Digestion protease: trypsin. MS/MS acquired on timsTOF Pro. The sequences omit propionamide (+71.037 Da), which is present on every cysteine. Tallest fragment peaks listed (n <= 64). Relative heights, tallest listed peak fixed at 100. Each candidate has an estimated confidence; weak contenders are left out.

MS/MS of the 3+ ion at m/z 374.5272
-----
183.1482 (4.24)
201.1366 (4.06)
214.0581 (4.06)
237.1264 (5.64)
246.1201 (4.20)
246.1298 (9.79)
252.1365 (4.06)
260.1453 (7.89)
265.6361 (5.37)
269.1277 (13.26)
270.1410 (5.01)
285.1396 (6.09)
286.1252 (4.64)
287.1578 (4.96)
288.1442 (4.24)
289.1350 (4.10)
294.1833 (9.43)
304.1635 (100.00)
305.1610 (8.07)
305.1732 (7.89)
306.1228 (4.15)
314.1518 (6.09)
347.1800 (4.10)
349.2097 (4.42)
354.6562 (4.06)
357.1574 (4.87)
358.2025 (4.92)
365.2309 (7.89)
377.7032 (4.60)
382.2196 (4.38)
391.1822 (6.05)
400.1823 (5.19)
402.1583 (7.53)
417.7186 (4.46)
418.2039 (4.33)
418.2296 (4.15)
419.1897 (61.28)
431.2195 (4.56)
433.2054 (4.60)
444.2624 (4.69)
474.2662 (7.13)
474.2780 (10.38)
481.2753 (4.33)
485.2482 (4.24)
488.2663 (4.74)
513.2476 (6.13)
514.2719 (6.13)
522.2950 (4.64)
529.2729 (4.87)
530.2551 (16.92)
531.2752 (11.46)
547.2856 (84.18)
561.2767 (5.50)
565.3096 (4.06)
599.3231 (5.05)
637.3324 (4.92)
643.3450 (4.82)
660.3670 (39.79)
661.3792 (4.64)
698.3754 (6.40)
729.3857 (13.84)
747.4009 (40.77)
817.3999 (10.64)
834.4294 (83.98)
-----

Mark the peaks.
y2 +ER at 304.1635; y3 +D at 419.1897; y4 +K at 547.2856; y5 +L at 660.3670; y6 +S at 747.4009; y7 +S at 834.4294; y7^2 at 417.7186; y8^2 +L at 474.2662; y3-NH3 at 402.1583; y4-H2O at 529.2729; y4-NH3 at 530.2551; y4-NH3^2 at 265.6361; y5-NH3 at 643.3450; y6-H2O at 729.3857; y7-NH3 at 817.3999; b3-H2O at 357.1574; a2 at 260.1453; a3 at 347.1800

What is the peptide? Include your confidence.
1. CLSSLKDER | 99%

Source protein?
6-phosphogluconate dehydrogenase, decarboxylating (PGD, P52209), residues 289 to 297.

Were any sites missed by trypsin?
The count is 1, after K6.

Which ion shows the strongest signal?
The signal at m/z 304.1635 is annotated y2: the last 2 residues (ER), charge 1+.

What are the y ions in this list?
y2, y3, y4, y5, y6, y7 and y8.